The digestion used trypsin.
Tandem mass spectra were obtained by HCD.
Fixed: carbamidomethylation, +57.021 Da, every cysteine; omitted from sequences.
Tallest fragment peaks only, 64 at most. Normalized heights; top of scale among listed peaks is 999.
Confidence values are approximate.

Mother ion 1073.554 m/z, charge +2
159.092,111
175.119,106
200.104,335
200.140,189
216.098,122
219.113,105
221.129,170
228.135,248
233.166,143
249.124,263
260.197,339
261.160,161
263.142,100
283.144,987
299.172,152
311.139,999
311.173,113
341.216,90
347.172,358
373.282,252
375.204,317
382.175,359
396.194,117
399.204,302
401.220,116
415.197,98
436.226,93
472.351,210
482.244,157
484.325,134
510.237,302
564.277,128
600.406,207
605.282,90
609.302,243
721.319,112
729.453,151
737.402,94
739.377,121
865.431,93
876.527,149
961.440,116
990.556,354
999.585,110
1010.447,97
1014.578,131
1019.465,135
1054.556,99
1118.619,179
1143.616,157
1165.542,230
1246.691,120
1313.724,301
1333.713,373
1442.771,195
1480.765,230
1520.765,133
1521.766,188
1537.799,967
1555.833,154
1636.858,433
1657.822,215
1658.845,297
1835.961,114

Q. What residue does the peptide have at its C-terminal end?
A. Lysine, K.

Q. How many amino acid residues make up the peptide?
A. It contains 18 residues.

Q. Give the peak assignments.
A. 260.197 -> y2 +LK | 373.282 -> y3 +I | 472.351 -> y4 +V | 600.406 -> y5 +Q | 729.453 -> y6 +E | 876.527 -> y7 +F | 990.556 -> y8 +N | 1118.619 -> y9 +Q | 1246.691 -> y10 +Q | 1333.713 -> y11 +S | 1480.765 -> y12 +F | 1537.799 -> y13 +G | 1636.858 -> y14 +V | 1835.961 -> y16 +AQ | 311.139 -> b2 +YF | 382.175 -> b3 +A | 510.237 -> b4 +Q | 609.302 -> b5 +V | 1520.765 -> y13-17 | 283.144 -> a2 | 200.104 -> int. AQ | 200.140 -> int. QV-28 | 216.098 -> int. SQ | 219.113 -> int. FA | 228.135 -> int. QV | 299.172 -> int. AQV | 341.216 -> int. QVI | 347.172 -> int. FAQ | 1521.766 -> y13-17+i

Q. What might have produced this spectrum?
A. {"YFAQVGFSQQNFEQVILK": "99%"}

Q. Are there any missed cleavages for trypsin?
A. Zero missed sites.